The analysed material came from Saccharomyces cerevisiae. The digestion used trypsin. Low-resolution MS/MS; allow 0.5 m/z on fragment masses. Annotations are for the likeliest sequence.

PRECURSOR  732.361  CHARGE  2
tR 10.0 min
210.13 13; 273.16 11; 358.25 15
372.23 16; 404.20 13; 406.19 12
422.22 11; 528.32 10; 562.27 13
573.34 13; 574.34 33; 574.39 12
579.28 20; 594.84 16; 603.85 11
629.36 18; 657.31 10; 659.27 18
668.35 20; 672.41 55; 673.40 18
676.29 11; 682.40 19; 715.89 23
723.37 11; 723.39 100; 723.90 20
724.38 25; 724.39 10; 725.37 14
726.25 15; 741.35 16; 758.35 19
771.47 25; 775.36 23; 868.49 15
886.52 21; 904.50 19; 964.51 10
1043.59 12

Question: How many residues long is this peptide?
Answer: It contains 14 residues.

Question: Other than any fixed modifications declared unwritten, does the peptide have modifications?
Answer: Nope.

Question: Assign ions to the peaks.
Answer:
  358.25 y3 +NPK
  573.34 y6 +GGT
  672.41 y7 +V
  771.47 y8 +V
  1043.59 y11 +GTN
  603.85 y12++ +Y
  668.35 y13++ +E
  579.28 b5
  868.49 y9-NH3
  404.20 b3-NH3
  562.27 b5-NH3
  676.29 b6-NH3
  775.36 b7-NH3
  723.39 precursor-H2O++
  673.40 y7 isotope

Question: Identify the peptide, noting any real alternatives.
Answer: QEYGTNVVGGTNPK
Assignment confidence: very high, 99%

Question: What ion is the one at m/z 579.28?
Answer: m/z 579.28 represents b5, namely the first 5 residues (QEYGT), charge 1+.

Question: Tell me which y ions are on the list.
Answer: y3, y6, y7, y8, y11, y12 and y13.